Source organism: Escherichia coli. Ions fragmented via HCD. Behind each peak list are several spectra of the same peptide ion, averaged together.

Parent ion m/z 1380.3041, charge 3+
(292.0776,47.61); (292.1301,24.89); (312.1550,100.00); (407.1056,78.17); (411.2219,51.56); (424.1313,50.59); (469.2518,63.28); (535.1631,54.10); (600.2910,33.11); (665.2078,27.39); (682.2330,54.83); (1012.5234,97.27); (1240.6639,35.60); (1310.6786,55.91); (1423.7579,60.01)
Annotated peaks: 469.2518 y4+; 600.2910 y5+; 1012.5234 y9+; 1310.6786 y12+; 1423.7579 y13+; 292.0776 b2+; 407.1056 b3+; 535.1631 b4+; 682.2330 b5+; 665.2078 b5-NH3+; 292.1301 int YQ; 312.1550 int PVD; 411.2219 int PVDV
Sequence: C(cam)MDQFPVDVYQGGAGTSVNMNTN(deam)EVLANIGLELMGHQK
Certainty: less likely
Alternative assignments: C(cam)MDQFPVDVYQGGAGTSVN(deam)MNTNEVLANIGLELMGHQK, less likely; C(cam)MDQFPVDVYQGGAGTSVNMN(deam)TNEVLANIGLELMGHQK, less likely